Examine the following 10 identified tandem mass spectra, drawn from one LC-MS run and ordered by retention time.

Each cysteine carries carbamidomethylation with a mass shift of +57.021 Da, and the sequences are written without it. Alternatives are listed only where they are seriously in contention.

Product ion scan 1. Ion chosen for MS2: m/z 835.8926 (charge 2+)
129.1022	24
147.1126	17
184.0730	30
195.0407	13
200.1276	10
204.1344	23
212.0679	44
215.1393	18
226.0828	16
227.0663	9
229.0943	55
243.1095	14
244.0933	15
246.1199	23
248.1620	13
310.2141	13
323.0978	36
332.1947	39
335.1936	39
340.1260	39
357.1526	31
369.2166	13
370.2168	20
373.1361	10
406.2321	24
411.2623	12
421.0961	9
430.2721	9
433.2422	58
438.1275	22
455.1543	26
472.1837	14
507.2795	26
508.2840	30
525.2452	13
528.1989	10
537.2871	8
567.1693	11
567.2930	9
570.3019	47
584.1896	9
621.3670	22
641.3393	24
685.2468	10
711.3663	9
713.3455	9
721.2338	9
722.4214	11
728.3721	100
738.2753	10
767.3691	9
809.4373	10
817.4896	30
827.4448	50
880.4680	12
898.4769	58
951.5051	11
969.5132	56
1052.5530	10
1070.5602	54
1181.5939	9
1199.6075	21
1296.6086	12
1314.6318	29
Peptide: NNQDETAAVSAHTGAGK
Match confidence: 0.99
Molecular formula: C66H107N23O28 | Matched intensity: 62% | Stretches of unproven order: G14-A15
Ions assigned:
y8	728.3721
y5	433.2422
y10	898.4769
y11	969.5132
b2	229.0943
y12	1070.5602
y9	827.4448
y6	570.3019
b2-17	212.0679
b3-17	340.1260
y4	332.1947
b3	357.1526
y14	1314.6318
b4-17	455.1543
y1-18	129.1022
y7	641.3393
y2	204.1344
y13	1199.6075
y1	147.1126
internal-QD	244.0933
internal-NQ	243.1095
b4	472.1837
y10-18	880.4680
y11-18	951.5051
internal-QDE	373.1361
y9-18	809.4373
y12-18	1052.5530
b6-17	685.2468
y13-18	1181.5939

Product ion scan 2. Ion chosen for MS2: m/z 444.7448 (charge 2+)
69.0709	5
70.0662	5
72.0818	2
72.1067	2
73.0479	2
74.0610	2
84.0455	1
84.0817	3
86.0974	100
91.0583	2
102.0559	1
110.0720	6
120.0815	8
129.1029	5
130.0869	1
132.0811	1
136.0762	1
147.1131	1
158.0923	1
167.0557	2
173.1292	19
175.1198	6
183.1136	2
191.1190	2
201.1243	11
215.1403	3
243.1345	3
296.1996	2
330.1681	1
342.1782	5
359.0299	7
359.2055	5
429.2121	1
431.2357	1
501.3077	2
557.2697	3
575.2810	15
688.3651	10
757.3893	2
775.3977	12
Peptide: ISIESPSR
Match confidence: 0.99
Molecular formula: C37H65N11O14 | Matched intensity: 79% | Stretches of unproven order: E4-S5, P6-S7
Ions assigned:
immonium L/I	86.0974
a2	173.1292
y5	575.2810
y7	775.3977
b2	201.1243
y6	688.3651
y1	175.1198
y3-17	342.1782
immonium P	70.0662
y3	359.2055
internal-IE-28	215.1403
y5-18	557.2697
internal-IE	243.1345
b2-18	183.1136
b3-18	296.1996
y7-18	757.3893
y4-17	429.2121
immonium E	102.0559
immonium E-18	84.0455
y1-17	158.0923
internal-SIE	330.1681

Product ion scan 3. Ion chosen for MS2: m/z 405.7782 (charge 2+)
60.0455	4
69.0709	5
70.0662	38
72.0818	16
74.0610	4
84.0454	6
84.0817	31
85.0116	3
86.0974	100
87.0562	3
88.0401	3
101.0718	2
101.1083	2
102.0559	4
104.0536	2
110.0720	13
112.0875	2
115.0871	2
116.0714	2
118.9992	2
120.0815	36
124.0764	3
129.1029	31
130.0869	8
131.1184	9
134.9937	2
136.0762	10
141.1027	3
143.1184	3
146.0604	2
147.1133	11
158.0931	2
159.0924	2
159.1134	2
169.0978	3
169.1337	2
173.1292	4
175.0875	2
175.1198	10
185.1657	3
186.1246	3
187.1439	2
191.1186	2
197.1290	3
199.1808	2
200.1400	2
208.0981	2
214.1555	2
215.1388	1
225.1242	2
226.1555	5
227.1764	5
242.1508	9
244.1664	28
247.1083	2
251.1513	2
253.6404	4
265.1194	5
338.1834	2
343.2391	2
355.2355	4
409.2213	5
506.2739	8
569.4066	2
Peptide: IQILVPK
Match confidence: 0.90
Molecular formula: C39H71N9O9 | Matched intensity: 63% | Stretches of unproven order: I1-Q2
Ions assigned:
immonium L/I	86.0974
immonium P	70.0662
y1-18	129.1029
immonium K-17	84.0817
y2	244.1664
immonium V	72.0818
y1	147.1133
b2	242.1508
y1-17	130.0869
immonium Q-17	84.0454
y2-18	226.1555
internal-IL	227.1764
b3	355.2355
internal-VP	197.1290
b2-17	225.1242
immonium Q	101.0718
immonium K	101.1083
y3	343.2391
a2	214.1555
y5	569.4066
internal-IL-28	199.1808
internal-VP-28	169.1337

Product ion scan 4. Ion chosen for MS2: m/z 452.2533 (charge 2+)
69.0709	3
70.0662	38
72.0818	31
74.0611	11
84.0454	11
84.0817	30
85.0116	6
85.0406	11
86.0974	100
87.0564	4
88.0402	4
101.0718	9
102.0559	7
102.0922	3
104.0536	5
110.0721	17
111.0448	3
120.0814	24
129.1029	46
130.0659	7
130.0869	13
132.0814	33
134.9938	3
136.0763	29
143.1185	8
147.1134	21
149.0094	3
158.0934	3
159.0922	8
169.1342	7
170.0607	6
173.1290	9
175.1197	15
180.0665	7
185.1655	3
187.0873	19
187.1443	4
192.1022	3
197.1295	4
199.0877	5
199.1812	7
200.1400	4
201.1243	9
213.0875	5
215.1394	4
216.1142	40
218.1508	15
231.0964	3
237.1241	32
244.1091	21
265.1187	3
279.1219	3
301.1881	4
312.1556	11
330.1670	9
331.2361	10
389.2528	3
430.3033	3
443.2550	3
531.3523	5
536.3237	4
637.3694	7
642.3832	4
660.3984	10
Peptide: GWETVIAK
Match confidence: 0.99
Molecular formula: C42H66N10O12 | Matched intensity: 54% | Stretches of unproven order: G1-W2
Ions assigned:
immonium L/I	86.0974
y1-18	129.1029
a2	216.1142
immonium V	72.0818
immonium K-17	84.0817
y1	147.1134
b2	244.1091
y2	218.1508
y1-17	130.0869
immonium T	74.0611
internal-ETV-18	312.1556
immonium E-18	84.0454
y6	660.3984
y3	331.2361
internal-ETV	330.1670
y2-17	201.1243
immonium W	159.0922
immonium E	102.0559
y5	531.3523
y2-18	200.1400
y6-18	642.3832
internal-ETVI	443.2550
y4	430.3033

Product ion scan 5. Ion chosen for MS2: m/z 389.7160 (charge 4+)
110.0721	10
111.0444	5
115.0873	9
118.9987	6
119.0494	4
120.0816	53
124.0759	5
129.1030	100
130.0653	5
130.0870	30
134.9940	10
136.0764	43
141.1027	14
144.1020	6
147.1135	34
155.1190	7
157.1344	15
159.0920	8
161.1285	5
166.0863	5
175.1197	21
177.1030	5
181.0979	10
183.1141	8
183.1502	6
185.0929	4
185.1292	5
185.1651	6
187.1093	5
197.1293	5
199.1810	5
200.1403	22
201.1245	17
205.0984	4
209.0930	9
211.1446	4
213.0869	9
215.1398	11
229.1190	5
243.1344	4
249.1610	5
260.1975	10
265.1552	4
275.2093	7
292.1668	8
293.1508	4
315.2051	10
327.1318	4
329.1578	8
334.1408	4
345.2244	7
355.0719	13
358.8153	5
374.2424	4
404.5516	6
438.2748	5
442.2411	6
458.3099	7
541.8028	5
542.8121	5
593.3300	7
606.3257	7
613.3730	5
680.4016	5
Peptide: NIVEEYKEIYKK
Match confidence: 0.90
Molecular formula: C72H114N16O22 | Matched intensity: 37% | Stretches of unproven order: N1-K7, E8-I9
Ions assigned:
y1-18	129.1030
immonium Y	136.0764
y1	147.1135
y1-17	130.0870
a2	200.1403
y9-18^2	606.3257
y2	275.2093
y5	680.4016
y3	438.2748
y8-18^2	541.8028

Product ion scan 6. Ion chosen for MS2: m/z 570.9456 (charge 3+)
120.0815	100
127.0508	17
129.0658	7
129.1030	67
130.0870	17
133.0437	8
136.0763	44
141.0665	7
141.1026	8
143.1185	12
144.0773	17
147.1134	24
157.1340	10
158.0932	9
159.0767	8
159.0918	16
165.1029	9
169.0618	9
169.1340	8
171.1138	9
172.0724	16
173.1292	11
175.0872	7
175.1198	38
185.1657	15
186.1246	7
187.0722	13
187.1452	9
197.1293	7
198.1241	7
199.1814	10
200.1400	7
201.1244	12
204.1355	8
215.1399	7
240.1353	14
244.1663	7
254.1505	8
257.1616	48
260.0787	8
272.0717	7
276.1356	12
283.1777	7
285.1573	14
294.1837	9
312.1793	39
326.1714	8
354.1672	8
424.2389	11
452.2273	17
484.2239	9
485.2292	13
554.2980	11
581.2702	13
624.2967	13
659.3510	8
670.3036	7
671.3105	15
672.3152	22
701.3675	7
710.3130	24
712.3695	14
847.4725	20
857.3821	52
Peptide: EGIFQCEPGKDGVFK
Match confidence: 0.90
Molecular formula: C76H115N19O24S | Matched intensity: 31% | Stretches of unproven order: E1-G2, I3-E7, P8-G12
Ions assigned:
immonium F	120.0815
y1-18	129.1030
y1	147.1134
y8	847.4725
y1-17	130.0870
b2	187.0722
y11-17^2	624.2967
internal-PGKDGV	554.2980
y8^2	424.2389
y2	294.1837
b2-18	169.0618
immonium C(cam)	133.0437
a2	159.0767
internal-PGK	283.1777
y3^2	197.1293

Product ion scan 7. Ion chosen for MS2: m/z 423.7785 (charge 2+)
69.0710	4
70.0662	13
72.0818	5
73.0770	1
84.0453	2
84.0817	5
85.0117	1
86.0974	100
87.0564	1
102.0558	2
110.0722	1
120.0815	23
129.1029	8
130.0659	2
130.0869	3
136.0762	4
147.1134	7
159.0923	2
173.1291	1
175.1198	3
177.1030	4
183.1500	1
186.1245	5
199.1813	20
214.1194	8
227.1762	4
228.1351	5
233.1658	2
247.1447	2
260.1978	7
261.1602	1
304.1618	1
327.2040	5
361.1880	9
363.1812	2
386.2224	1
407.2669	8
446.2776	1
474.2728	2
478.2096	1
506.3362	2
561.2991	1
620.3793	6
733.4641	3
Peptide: ILNVFLK
Match confidence: 0.99
Molecular formula: C42H71N9O9 | Matched intensity: 83% | Stretches of unproven order: none
Ions assigned:
immonium L/I	86.0974
immonium F	120.0815
a2	199.1813
internal-NVF	361.1880
internal-NV	214.1194
y1-18	129.1029
y3	407.2669
y1	147.1134
y2	260.1978
y5	620.3793
internal-NV-28	186.1245
immonium V	72.0818
immonium K-17	84.0817
internal-LN	228.1351
internal-LNV	327.2040
b2	227.1762
y1-17	130.0869
y6	733.4641
internal-FL-28	233.1658
y4	506.3362
internal-LNVF	474.2728
internal-VF	247.1447
internal-FL	261.1602
immonium N	87.0564

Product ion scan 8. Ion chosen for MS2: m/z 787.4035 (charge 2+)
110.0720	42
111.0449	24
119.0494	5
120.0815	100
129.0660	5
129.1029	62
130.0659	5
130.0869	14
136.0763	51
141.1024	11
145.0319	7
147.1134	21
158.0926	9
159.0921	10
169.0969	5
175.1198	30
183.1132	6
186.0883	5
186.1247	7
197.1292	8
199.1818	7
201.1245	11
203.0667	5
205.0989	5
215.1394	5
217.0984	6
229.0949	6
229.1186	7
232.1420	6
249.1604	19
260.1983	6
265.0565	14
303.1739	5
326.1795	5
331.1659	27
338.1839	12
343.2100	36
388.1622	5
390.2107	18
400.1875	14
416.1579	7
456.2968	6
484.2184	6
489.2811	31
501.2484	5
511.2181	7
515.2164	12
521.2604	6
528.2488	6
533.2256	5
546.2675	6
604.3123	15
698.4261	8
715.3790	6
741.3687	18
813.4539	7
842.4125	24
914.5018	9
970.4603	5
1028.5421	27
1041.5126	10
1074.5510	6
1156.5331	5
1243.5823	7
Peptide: FGNNINTDEIIPAR
Match confidence: 0.99
Molecular formula: C68H108N20O23 | Matched intensity: 28% | Stretches of unproven order: F1-G2, N3-I5, E9-I10, P12-A13
Ions assigned:
immonium F	120.0815
y3	343.2100
y1	175.1198
y9	1028.5421
y8	914.5018
y1-17	158.0926
y6	698.4261
b4-17	416.1579
y7	813.4539
y4	456.2968
b5	546.2675
b2	205.0989

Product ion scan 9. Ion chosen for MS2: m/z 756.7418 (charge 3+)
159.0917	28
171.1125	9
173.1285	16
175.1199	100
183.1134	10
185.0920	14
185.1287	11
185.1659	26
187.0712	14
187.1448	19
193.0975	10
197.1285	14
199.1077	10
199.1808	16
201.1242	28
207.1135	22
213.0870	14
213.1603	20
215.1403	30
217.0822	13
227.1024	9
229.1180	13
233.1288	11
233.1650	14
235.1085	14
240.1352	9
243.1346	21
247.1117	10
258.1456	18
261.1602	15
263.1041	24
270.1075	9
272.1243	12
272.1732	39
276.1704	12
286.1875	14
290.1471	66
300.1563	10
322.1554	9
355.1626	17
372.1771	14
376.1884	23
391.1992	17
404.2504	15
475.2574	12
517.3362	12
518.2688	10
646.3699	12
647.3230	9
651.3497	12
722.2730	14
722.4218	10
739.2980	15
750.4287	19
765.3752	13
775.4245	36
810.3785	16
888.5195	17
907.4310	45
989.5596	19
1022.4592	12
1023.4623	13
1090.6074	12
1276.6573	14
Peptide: FKDFIVLEGETTIEEIKEK
Match confidence: 0.99
Molecular formula: C104H166N22O34 | Matched intensity: 19% | Stretches of unproven order: F1-K2, F4-I5, L7-E8, G9-E10, K17-K19
Ions assigned:
y6	775.4245
y8	989.5596
b6	750.4287
y2-18	258.1456
y7	888.5195
b3	391.1992
y3	404.2504
y11	1276.6573
b5	651.3497
y5	646.3699
b2	276.1704
y4	517.3362
y9	1090.6074
a6	722.4218
Probably co-isolated: DGVTVADETELIDPYENTGAR (3+, m/z 755.69): y1 175.1199, b3 272.1243, y5 518.2688, y7 810.3785, y8 907.4310, y9 1022.4592

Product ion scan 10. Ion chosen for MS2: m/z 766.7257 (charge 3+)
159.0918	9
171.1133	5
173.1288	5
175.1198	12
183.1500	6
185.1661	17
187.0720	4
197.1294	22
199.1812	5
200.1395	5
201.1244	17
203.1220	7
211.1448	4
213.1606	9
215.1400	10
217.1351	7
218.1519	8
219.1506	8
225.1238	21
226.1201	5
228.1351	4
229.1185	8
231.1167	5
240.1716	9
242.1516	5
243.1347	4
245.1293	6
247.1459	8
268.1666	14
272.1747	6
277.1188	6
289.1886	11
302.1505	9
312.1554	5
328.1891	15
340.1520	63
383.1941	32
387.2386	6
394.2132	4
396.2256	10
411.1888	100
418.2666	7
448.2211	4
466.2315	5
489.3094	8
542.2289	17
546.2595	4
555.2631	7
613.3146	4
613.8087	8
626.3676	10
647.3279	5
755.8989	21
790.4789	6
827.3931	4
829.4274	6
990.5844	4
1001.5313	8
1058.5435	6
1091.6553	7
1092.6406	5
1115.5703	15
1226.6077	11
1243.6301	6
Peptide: [Gln->pyro-Glu]-QIDAMVFPGIQGGPFMHSIAAK
Match confidence: 0.99
Molecular formula: C105H160N26O28S2 | Matched intensity: 72% | Stretches of unproven order: Q1-I2, P8-I10, P14-M16, S18-I19, A21-K22
Ions assigned:
b4	411.1888
b3	340.1520
a4	383.1941
a2	197.1294
y15^2	755.8989
b2	225.1238
y2-17	201.1244
b5	542.2289
y11	1115.5703
internal-PGI	268.1666
y12-17	1226.6077
y3	289.1886
y6	626.3676
internal-PGIQ	396.2256
internal-FPG	302.1505
internal-VF	247.1459
y9	1001.5313
internal-ID	229.1185
y5	489.3094
y12-17^2	613.8087
y2	218.1519
internal-VF-28	219.1506
internal-FP-28	217.1351
internal-MV-28	203.1220
y10	1058.5435
internal-FP	245.1293
y12	1243.6301
y16^2	829.4274
a3	312.1554
internal-MV	231.1167
internal-IQ	242.1516
y2-18	200.1395
internal-GI	171.1133
internal-DA	187.0720
y12-18^2	613.3146

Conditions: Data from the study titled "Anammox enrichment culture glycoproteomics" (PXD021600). Species in the dataset: Candidatus Kuenenia stuttgartensis and Candidatus Brocadia sapporoensis. Experimental condition: material: enrichment culture biomass. The proteins were cleaved with trypsin. Recorded with HCD fragmentation (instrument: Q Exactive).